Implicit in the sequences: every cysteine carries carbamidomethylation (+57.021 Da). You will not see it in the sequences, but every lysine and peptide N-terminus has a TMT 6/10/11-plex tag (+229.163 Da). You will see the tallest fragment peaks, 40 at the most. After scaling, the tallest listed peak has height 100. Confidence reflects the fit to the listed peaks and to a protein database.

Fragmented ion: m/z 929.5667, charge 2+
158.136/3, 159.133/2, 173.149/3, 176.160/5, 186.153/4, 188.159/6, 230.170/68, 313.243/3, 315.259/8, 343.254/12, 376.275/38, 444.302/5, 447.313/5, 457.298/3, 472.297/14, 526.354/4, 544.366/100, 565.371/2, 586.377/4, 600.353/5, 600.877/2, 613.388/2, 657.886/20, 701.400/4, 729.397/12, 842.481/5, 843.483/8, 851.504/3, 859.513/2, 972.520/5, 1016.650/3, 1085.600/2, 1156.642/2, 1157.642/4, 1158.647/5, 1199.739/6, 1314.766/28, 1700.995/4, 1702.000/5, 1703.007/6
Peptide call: LEQELKDPAK, 0.99
PTMs: only the fixed ones
Molecular formula: C75[13C]12H147N16[15N]3O24
Theoretical neutral mass: 1857.1180 Da
Mass error: +0.5 ppm
Cleavages seen: 9 of 9
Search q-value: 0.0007
Protein match: DCN1-like protein 2 (Dcun1d2, Q8BZJ7)
Position in protein: 144-153
Species: Mus musculus
Stretches of unproven order: none
Peaks accounted for: intact tag (230.17), a1 (315.26), b1 (343.25), y1 (376.28), a2 (444.30), y2 (447.31), b2 (472.30), y3-H2O (526.35), y3 (544.37), y6 2+ (565.37), int(LKD) (586.38), b3 (600.35), b7 2+ (657.89), a4 (701.40), b4 (729.40), b5 (842.48), y5 (1016.65), b6 (1199.74), b7 (1314.77)

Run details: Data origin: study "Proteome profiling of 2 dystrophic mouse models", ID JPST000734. Sample from Mus musculus. The sample: strain: C57BL/6 background; material: tibialis anterior muscle; health: mixed: healthy and Duchenne muscular dystrophy models; multiplexed genotypes: wild type, mdx, mdx52 (3 mice each); fraction: IEF fraction 59. The protease used was trypsin. Mass spectrometer Q Exactive, fragmentation HCD.